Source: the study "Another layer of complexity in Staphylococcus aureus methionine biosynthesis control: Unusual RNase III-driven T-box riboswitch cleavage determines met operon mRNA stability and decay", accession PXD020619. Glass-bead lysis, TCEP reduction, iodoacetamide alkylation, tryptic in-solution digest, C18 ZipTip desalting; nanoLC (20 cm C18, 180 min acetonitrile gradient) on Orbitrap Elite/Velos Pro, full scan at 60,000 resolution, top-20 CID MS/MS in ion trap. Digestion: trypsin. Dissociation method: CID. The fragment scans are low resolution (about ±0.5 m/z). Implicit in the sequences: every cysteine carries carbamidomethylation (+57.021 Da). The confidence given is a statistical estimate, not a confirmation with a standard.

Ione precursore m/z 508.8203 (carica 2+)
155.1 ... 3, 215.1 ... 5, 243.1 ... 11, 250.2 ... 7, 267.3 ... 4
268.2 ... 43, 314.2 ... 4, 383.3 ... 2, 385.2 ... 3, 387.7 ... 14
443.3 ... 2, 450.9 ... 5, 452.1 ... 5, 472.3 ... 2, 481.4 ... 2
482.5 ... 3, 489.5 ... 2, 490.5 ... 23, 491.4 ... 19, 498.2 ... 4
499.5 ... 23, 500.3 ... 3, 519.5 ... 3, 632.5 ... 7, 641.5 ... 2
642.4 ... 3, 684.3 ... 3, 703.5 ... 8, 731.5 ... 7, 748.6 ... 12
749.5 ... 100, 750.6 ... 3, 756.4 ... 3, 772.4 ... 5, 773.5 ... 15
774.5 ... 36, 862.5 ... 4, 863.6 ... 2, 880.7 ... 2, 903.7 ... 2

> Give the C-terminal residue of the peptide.
K, lysine.

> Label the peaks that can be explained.
155.1: y1
215.1: a2
243.1: b2
250.2: y2-H2O
268.2: y2
314.2: b3
383.3: y3
385.2: b4
387.7: y7 2+
498.2: b5
499.5: precursor-H2O 2+
519.5: y4
632.5: y5
703.5: y6
731.5: b7-H2O
749.5: b7
750.6: b7 isotope
756.4: y7-H2O
774.5: y7
862.5: b8
863.6: b8 isotope
903.7: y8

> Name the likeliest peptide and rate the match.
{"LEAAIK[+8.0142]DLK[+8.0142]": "99%"}